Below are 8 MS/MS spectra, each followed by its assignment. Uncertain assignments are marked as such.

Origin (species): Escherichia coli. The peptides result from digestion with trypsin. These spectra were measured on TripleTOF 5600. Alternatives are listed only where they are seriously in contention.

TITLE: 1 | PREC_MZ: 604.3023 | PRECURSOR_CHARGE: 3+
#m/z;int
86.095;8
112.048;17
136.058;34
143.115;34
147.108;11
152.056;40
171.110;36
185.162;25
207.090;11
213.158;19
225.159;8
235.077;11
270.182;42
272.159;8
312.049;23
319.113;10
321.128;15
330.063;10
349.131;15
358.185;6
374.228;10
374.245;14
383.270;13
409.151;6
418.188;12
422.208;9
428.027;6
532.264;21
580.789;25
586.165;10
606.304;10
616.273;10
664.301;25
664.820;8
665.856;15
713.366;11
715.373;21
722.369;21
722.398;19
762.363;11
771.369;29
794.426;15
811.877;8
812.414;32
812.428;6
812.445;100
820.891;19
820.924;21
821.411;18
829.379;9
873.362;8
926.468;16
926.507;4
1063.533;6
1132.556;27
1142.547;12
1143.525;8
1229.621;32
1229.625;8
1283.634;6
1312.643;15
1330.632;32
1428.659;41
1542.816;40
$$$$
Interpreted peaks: 374.245 = y4, 715.373 = y7 +PED, 358.185 = y7^2, 812.414 = y8 +P, 926.468 = y9 +N, 1063.533 = y10 +H, 532.264 = y10^2, 664.301 = y12^2 +PS(ph), 771.369 = y14^2 +IT, 820.891 = y15^2 +V, 171.110 = b2 +GI, 270.182 = b3 +V, 383.270 = b4 +I, 794.426 = y8-H2O, 1132.556 = y11-H3PO4, 1229.621 = y12-H3PO4, 1330.632 = y13-H3PO4, 722.369 = y14-H3PO4^2, 762.363 = y14-H2O^2, 1542.816 = y15-H3PO4, 811.877 = y15-H2O^2, 86.095 = Imm-L/I
What it could be: {"GIVITPS(ph)HNPPEDGGIK": "85%", "GIVIT(ph)PSHNPPEDGGIK": "10%"}
The peaks do not settle the modification site.
Precursor mass error: +10.4 ppm
Explained intensity: 40%
Protein match: Phosphoglucomutase (pgm, P36938)
Position in protein: 140-156
Neutral mass: 1809.885 Da

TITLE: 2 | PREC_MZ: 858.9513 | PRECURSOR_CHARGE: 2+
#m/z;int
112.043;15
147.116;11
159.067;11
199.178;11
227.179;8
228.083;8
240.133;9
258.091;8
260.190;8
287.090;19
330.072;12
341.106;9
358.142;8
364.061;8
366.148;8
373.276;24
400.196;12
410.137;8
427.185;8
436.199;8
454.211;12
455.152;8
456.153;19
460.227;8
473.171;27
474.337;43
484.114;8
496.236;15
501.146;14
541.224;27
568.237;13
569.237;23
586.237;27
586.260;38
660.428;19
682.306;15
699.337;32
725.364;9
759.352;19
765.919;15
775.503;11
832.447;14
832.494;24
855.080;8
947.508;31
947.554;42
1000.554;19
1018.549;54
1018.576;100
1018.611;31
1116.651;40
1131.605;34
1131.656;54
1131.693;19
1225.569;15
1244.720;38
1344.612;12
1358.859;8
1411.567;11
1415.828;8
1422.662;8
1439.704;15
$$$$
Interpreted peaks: 147.116 = y1 +K, 373.276 = y3 +II, 474.337 = y4 +T, 660.428 = y6 +SV, 832.494 = y8 +GD, 947.508 = y9 +D, 1018.549 = y10 +A, 1131.605 = y11 +L, 1244.720 = y12 +L, 765.919 = y15^2 +NGN(deam), 358.142 = b4, 473.171 = b5 +N(deam), 586.237 = b6 +L, 699.337 = b7 +L, 1344.612 = b14, 1000.554 = y10-H2O, 341.106 = b4-NH3, 455.152 = b5-H2O, 568.237 = b6-H2O, 682.306 = b7-NH3, 1439.704 = b15-H2O
What it could be: {"DANGN(deam)LLADGDSVTIIK": "70%", "DAN(deam)GNLLADGDSVTIIK": "30%"}
The peaks do not settle the modification site.
Protein match: Protein YjdM (yjdM, P0AFJ3)
Position in protein: 46-62
Neutral mass: 1715.888 Da

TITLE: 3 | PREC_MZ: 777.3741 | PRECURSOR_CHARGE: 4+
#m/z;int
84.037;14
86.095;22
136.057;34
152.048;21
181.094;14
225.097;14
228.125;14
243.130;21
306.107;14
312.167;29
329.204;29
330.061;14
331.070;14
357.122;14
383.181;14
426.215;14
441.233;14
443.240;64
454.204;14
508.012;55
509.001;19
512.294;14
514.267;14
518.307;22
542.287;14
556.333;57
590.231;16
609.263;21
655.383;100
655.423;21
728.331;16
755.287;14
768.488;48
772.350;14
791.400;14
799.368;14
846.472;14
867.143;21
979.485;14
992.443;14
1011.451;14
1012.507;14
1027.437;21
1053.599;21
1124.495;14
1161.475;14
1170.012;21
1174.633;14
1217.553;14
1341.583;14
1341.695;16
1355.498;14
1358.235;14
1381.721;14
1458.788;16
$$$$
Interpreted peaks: 443.240 = y4, 655.383 = y6 +VL, 1053.599 = y10, 225.097 = b2 +SH, 312.167 = y3-NH3, 518.307 = y10-H2O^2, 383.181 = a3, 441.233 = int(PTLE), 86.095 = Imm-L/I
What it could be: {"SHWSEQQQNNDNGSPTLEVDALVLNPGR via the M+1 peak": "25%", "SHWSEQQQNNDN(deam)GSPTLEVDALVLNPGR": "5%"}
Neutral mass: 3105.467 Da (M+1 peak)

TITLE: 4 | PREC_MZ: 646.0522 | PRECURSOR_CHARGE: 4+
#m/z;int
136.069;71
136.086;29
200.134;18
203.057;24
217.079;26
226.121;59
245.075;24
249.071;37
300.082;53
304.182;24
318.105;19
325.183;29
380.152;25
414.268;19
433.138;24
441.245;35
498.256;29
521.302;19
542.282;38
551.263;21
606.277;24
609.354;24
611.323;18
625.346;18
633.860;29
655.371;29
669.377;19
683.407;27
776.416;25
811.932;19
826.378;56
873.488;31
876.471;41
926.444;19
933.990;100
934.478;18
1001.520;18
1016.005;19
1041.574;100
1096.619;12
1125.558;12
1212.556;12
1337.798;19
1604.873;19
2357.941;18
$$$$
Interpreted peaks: 249.071 = y2 +DD, 304.182 = b2 +RF, 441.245 = b3 +H, 542.282 = b4 +T, 655.371 = b5 +L, 1041.574 = b9, 776.416 = b14^2, 811.932 = b15^2 +A, 876.471 = b16^2 +E, 1604.873 = b15-H2O, 380.152 = int(DYT)
What it could be: {"RFHTLSGGK(cam)PQVEGAEDYTDSDD": "35%"}
Neutral mass: 2580.180 Da

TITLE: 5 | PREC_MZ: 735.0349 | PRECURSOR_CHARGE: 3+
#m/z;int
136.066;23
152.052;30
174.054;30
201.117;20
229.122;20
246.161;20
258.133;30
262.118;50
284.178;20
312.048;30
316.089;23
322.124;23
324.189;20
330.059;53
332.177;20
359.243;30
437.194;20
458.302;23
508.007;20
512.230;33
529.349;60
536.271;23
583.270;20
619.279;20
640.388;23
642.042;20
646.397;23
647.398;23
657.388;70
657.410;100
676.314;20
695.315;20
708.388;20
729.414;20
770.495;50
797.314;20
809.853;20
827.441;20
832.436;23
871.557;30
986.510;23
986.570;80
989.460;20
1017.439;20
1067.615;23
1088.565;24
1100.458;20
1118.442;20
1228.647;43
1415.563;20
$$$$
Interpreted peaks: 246.161 = y2 +AR, 359.243 = y3 +L, 458.302 = y4 +V, 529.349 = y5 +A, 657.410 = y6 +Q, 770.495 = y7 +I, 871.557 = y8 +T, 986.570 = y9 +D, 262.118 = b2 +AW(kyn), 797.314 = b6, 1118.442 = b9 +GYT, 640.388 = y6-NH3, 1067.615 = y10-H2O, 1100.458 = b9-H2O, 1415.563 = b12-H2O
What it could be: {"AW(kyn)YQDEGYTVDTIQAVLAR": "85%"}
Precursor mass error: +10.7 ppm
Explained intensity: 39%
Protein match: Glycine--tRNA ligase beta subunit (glyS, P67031)
Position in protein: 534-552
Neutral mass: 2202.083 Da

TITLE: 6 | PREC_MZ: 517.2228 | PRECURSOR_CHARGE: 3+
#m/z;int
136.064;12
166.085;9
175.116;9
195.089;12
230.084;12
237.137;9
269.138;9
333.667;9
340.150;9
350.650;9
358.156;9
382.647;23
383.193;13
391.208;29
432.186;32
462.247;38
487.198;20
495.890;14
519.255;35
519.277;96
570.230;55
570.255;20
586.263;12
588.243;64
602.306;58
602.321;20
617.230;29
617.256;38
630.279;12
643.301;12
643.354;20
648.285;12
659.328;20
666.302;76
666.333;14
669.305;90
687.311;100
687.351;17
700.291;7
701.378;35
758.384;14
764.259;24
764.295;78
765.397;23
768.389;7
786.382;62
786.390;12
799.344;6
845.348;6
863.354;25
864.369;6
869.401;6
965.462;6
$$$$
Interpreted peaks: 175.116 = y1 +R, 617.256 = y5, 764.295 = y6 +M(ox), 382.647 = y6^2, 863.354 = y7 +V, 432.186 = y7^2, 195.089 = b2 +HG, 358.156 = b3 +Y, 487.198 = b4 +E, 588.243 = b5 +T, 687.311 = b6 +V, 786.382 = b7 +V, 391.208 = y3-H3PO4, 462.247 = y4-H3PO4, 519.277 = y5-H3PO4, 666.302 = y6-H3PO4, 700.291 = y6-CH4SO, 350.650 = y6-CH4SO^2, 845.348 = y7-H2O, 383.193 = y7-H3PO4^2, 340.150 = b3-H2O, 570.230 = b5-H2O, 669.305 = b6-H2O, 768.389 = b7-H2O, 495.890 = p-CH4SO^3
What it could be: {"HGYETVVM(ox)GAS(ph)FR": "99%"}
Precursor mass error: +2.2 ppm
Explained intensity: 66%
Protein match: Transaldolase B (talB, P0A871)
Position in protein: 216-228
Neutral mass: 1548.647 Da

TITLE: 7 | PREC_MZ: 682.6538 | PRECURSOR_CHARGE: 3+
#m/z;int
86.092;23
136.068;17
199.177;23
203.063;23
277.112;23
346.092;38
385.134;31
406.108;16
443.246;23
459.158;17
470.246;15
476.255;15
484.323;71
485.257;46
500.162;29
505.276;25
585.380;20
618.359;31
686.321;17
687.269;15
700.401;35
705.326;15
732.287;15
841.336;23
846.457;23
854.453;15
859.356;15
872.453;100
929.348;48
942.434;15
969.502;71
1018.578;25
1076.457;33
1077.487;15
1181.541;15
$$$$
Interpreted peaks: 484.323 = y4, 585.380 = y5 +T, 700.401 = y6 +D, 872.453 = y8 +GD, 969.502 = y9 +P, 485.257 = y9^2, 929.348 = b7, 854.453 = y8-H2O, 476.255 = y9-H2O^2, 385.134 = int(PGDD)
What it could be: {"ELLS(ph)QYDFPGDDTPIVR via the M+1 peak": "50%", "ELLSQY(ph)DFPGDDTPIVR via the M+1 peak": "40%"}
The peaks do not settle the modification site.
Protein match: Elongation factor Tu (tufA, P0A6N3)
Position in protein: 156-172
Neutral mass: 2044.940 Da (M+1 peak)

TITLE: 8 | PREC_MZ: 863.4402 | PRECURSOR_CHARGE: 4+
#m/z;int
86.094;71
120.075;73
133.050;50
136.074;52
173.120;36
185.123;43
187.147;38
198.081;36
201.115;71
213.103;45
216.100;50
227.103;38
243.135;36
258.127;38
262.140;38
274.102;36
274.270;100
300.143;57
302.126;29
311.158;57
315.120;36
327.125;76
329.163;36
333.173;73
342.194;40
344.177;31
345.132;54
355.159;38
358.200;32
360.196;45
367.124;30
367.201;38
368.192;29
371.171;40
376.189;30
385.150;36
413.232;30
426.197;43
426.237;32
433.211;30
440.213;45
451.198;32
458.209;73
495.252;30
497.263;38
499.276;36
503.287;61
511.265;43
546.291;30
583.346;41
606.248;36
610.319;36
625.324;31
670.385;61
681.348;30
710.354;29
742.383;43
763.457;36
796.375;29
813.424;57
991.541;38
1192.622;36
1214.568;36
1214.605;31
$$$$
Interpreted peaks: 262.140 = y2 +DK, 333.173 = y3 +A, 503.287 = y5 +GI, 763.457 = y7 +LF, 991.541 = y9 +ID, 216.100 = b2 +(cam)-GT, 742.383 = b7, 813.424 = b8 +A, 243.135 = y5-H2O^2, 327.125 = b3-H2O, 440.213 = b4-H2O, 610.319 = b6-H2O, 796.375 = b8-NH3, 376.189 = int(DLF), 433.211 = int(DLFG), 86.094 = Imm-L/I
What it could be: {"(cam)-GTEIVANAIADSEAFSIAGGGDTLAAIDLFGIADK": "25%"}
Neutral mass: 3449.732 Da